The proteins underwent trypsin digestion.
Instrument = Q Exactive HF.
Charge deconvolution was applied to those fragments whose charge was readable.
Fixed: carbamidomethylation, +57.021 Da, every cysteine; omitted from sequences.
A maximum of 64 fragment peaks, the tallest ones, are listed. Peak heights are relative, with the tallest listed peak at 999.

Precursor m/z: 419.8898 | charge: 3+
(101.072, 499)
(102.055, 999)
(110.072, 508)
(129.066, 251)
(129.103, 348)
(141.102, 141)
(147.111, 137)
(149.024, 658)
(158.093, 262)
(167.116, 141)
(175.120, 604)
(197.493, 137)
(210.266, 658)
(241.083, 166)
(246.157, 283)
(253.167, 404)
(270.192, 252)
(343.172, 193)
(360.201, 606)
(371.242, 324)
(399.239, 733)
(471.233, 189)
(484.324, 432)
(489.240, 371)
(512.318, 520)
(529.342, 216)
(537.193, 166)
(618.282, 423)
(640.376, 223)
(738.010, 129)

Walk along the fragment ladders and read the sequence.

Precursor m/z = 419.8898, charge = 3+, neutral mass = 1256.648 Da.

y series, C-terminal residue first, counted from water plus a proton (19.018):
y1 175.120: +156.102 = R
y2 246.157: +71.037 = A
y3 360.201: +114.044 = N
y4 489.240: +129.039 = E
y5 618.282: +129.042 = E
Difference between MH+ and the last y ion: 639.37 = unidentified residues

b-ion ladder, read starting at the N-terminus, from a single proton (1.007):
b2 270.192: +269.185 = perhaps L/I + R (order unknown)
b3 399.239: +129.047 = E
b4 512.318: +113.079 = L/I
b5 640.376: +128.058 = Q

These steps get as far as {269.185}ELQEENAR, leaving the gaps open. L stands for leucine or isoleucine, which have the same mass.

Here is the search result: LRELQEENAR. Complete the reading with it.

269.185 Da is LR, whose residues add up to 269.185.
The whole peptide comes to 1256.647 Da, against 1256.648 measured.

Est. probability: 99%
Ions assigned: immonium E 102.055 | b(3) 399.239 | y(3) 360.201 | y(1) 175.120 | b(4) 512.318 | immonium Q 101.072 | a(4) 484.324 | y(5) 618.282 | b(2)-NH3 253.167 | y(4) 489.240 | a(3) 371.242 | y(2) 246.157 | y(1)-NH3 158.093 | b(2) 270.192 | b(5) 640.376 | y(3)-NH3 343.172 | y(4)-H2O 471.233